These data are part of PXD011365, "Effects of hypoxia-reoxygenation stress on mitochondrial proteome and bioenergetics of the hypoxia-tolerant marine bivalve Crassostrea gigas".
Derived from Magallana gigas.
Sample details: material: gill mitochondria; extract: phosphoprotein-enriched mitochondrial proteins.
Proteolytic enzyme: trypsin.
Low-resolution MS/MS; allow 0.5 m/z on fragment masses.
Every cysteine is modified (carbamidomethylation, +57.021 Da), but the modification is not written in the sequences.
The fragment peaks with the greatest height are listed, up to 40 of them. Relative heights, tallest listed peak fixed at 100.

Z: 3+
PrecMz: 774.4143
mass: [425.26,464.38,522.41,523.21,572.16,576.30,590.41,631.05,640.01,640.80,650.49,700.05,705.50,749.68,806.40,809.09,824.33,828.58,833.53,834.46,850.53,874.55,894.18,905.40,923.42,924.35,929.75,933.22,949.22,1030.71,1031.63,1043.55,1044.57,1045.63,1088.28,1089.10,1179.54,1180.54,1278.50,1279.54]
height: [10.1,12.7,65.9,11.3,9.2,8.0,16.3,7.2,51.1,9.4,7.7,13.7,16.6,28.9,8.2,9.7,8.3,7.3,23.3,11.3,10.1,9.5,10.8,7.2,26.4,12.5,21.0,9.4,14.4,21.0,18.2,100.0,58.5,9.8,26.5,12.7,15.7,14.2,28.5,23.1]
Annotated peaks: y4 (464.38) | y7 +GIA (705.50) | y9 +GA (833.53) | y11 +PL (1043.55) | y11 2+ (522.41) | y12 2+ +V (572.16) | y15 2+ +GAQ (700.05) | y16 2+ +V (749.68) | y21 2+ (949.22) | y22 2+ +Y (1030.71) | b3 +NFY (425.26) | b8 (824.33) | b9 +V (923.42) | b12 +GAQ (1179.54) | b12 2+ (590.41) | b13 +V (1278.50) | b13 2+ (640.01) | b17 2+ (809.09) | b19 2+ +GI (894.18) | b20 2+ +A (929.75) | b23 2+ +FGL (1088.28) | b9-H2O (905.40) | b13-H2O 2+ (631.05) | b18-H2O 2+ (828.58) | b8-H2O or y17 2+ (806.40) | b9 M+1 (924.35) | y11 M+1 (1044.57) | b12 M+1 (1180.54) | b13 M+1 (1279.54)
Match: NFYGGN[Deamidated]GIVGAQVPLGAGIAFGLK (0.75)
Neutral mass: 2320.221 Da